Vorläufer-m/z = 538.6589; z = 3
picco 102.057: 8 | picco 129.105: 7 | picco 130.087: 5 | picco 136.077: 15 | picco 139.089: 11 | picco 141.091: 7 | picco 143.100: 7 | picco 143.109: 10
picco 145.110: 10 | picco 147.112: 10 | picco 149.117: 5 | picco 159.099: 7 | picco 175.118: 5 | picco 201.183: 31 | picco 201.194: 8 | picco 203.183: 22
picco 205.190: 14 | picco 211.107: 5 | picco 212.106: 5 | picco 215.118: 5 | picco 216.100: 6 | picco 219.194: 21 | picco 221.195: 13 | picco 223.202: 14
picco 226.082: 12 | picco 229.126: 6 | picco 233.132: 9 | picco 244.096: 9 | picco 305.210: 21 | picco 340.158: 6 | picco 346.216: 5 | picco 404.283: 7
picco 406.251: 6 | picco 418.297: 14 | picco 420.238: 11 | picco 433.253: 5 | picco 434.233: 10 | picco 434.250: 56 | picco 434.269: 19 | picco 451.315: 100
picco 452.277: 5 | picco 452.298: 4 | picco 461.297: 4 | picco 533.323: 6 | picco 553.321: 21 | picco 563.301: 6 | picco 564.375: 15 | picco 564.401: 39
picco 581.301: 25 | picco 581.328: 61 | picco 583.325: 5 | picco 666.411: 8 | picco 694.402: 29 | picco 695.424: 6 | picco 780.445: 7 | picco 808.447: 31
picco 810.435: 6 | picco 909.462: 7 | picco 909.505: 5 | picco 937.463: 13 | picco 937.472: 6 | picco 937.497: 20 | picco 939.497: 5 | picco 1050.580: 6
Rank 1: (+304.21)-EFLNELLK(+304.21)
ID confidence: high, 99%
Formula: C61[13C]14H124N16[15N]2O20 | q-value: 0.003 | Measured neutral mass: 1612.955 Da
Fragment matches:
picco 102.057: 8 <?> | picco 129.105: 7 <?> | picco 130.087: 5 <?> | picco 136.077: 15 <?> | picco 139.089: 11 <?> | picco 141.091: 7 <?> | picco 143.100: 7 <?> | picco 143.109: 10 <?>
picco 145.110: 10 <?> | picco 147.112: 10 <?> | picco 149.117: 5 <?> | picco 159.099: 7 <?> | picco 175.118: 5 <?> | picco 201.183: 31 <?> | picco 201.194: 8 <?> | picco 203.183: 22 <?>
picco 205.190: 14 <?> | picco 211.107: 5 <?> | picco 212.106: 5 <?> | picco 215.118: 5 <?> | picco 216.100: 6 <?> | picco 219.194: 21 <?> | picco 221.195: 13 <?> | picco 223.202: 14 <?>
picco 226.082: 12 <?> | picco 229.126: 6 <?> | picco 233.132: 9 <?> | picco 244.096: 9 <?> | picco 305.210: 21 <whole tag> | picco 340.158: 6 <?> | picco 346.216: 5 <?> | picco 404.283: 7 <?>
picco 406.251: 6 <?> | picco 418.297: 14 <?> | picco 420.238: 11 <?> | picco 433.253: 5 <?> | picco 434.233: 10 <?> | picco 434.250: 56 <b1> | picco 434.269: 19 <?> | picco 451.315: 100 <y1>
picco 452.277: 5 <y5-NH3^2> | picco 452.298: 4 <?> | picco 461.297: 4 <?> | picco 533.323: 6 <?> | picco 553.321: 21 <a2> | picco 563.301: 6 <?> | picco 564.375: 15 <?> | picco 564.401: 39 <y2>
picco 581.301: 25 <?> | picco 581.328: 61 <b2> | picco 583.325: 5 <?> | picco 666.411: 8 <a3> | picco 694.402: 29 <b3> | picco 695.424: 6 <?> | picco 780.445: 7 <?> | picco 808.447: 31 <b4>
picco 810.435: 6 <?> | picco 909.462: 7 <?> | picco 909.505: 5 <?> | picco 937.463: 13 <?> | picco 937.472: 6 <?> | picco 937.497: 20 <b5> | picco 939.497: 5 <?> | picco 1050.580: 6 <b6>

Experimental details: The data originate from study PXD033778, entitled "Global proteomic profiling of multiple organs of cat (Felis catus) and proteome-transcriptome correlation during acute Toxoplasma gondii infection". Sample: Felis catus. Sample details: time: 7 days post-infection. Proteins were digested with trypsin. Measurements were performed with TripleTOF 5600 as the instrument.